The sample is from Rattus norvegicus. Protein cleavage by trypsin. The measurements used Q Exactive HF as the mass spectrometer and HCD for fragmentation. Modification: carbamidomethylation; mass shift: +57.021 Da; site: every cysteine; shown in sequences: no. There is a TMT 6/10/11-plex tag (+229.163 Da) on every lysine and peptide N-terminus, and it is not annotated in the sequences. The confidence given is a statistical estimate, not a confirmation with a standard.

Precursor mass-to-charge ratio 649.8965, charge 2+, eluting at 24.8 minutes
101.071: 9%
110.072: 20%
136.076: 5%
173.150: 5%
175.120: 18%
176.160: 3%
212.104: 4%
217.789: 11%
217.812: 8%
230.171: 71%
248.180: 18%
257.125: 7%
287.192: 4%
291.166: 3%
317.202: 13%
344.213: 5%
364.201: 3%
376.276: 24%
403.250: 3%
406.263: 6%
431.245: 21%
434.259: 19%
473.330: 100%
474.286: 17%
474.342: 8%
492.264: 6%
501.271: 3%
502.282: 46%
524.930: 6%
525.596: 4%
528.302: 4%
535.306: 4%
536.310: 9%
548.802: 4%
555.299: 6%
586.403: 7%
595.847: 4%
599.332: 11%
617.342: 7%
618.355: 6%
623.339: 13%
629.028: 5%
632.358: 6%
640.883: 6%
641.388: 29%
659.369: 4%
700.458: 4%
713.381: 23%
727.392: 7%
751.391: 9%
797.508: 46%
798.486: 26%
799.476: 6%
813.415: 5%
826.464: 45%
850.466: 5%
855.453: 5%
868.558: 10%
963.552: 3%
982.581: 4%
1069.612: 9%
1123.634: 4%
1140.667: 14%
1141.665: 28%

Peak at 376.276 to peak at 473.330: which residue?
The step is 97.054; proline (P) has residue mass 97.053 and matches it.

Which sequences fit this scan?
{"SNAPNIPK": "99%"}

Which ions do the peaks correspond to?
y1 +K = 376.276, y2 +P = 473.330, y3 +I = 586.403, y4 +N = 700.458, y5 +P = 797.508, y6 +A = 868.558, y7 +N = 982.581, b1 +S = 317.202, b2 +N = 431.245, b3 +A = 502.282, b4 +P = 599.332, b5 +N = 713.381, b6 +I = 826.464, a2 = 403.250, a3 = 474.286, parent-18(2+) = 640.883, parent-17(2+) = 641.388, int. PN = 212.104, tag ion = 230.171
Likely co-fragmented peptide: NPSAQQQLVQSCK (3+, m/z 649.36): b3 = 528.302, y2 = 536.310, y3 = 623.339, b5 = 727.392, y4 = 751.391, y5 = 850.466, b6 = 855.453, y6 = 963.552